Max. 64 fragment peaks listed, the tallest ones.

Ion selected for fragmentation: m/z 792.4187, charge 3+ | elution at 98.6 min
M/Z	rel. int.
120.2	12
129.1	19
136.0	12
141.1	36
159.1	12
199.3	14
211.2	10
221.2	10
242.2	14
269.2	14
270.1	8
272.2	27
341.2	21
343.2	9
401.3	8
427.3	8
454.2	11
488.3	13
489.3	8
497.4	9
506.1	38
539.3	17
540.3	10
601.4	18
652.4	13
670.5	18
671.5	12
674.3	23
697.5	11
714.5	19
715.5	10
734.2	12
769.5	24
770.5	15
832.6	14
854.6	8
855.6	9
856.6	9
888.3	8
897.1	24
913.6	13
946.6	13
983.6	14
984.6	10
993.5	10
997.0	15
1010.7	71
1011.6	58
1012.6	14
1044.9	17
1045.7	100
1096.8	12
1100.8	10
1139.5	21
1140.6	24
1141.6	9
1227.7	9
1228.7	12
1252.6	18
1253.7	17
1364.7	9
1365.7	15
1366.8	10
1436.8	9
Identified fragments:
- 272.2: y2 +PR
- 401.3: y3 +E
- 670.5: y6 +GVL
- 854.6: y8 +AL
- 983.6: y9 +E
- 1096.8: y10 +I
- 1227.7: y11 +M
- 1364.7: y12 +H
- 997.0: y19++
- 159.1: b2 +GT
- 506.1: b11++
- 652.4: y6-H2O
- 141.1: b2-H2O
- 269.2: b3-H2O
- 993.5: b11-H2O
- 497.4: b11-H2O++ or y4-NH3
- 984.6: y9 iso1
Putative peptide: GTQPTVEAGVAHMIEALGVLEPR
Probability correct: 0.99
Elemental formula: C103H171N29O33S
Monoisotopic mass: 2374.2315 Da
Error: +1.2 ppm
Intensity explained: 24%
Bond coverage: 10 of 22
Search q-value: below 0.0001
Source protein: DENN domain-containing protein 4B (Dennd4b, Q3U1Y4)
Protein's organism: Mus musculus
Neutral mass: 2374.234 Da
Residues the ladder does not order: G1-T2, Q3-P4, T5-A11, A16-L17, G18-L20, P22-R23

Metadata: Sampled organism(s): Mus musculus. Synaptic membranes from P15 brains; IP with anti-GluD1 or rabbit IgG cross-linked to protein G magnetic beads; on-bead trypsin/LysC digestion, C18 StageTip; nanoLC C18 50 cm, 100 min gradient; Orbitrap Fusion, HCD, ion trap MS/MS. The sample: strain: Swiss; material: brain synaptic membrane fraction; time: postnatal day 15; extract: immunoprecipitation, on-bead tryptic digest. Proteolytic enzyme: trypsin. Instrument and fragmentation method: Orbitrap Fusion Lumos, HCD. MS2 resolution: low (0.5 m/z tolerance).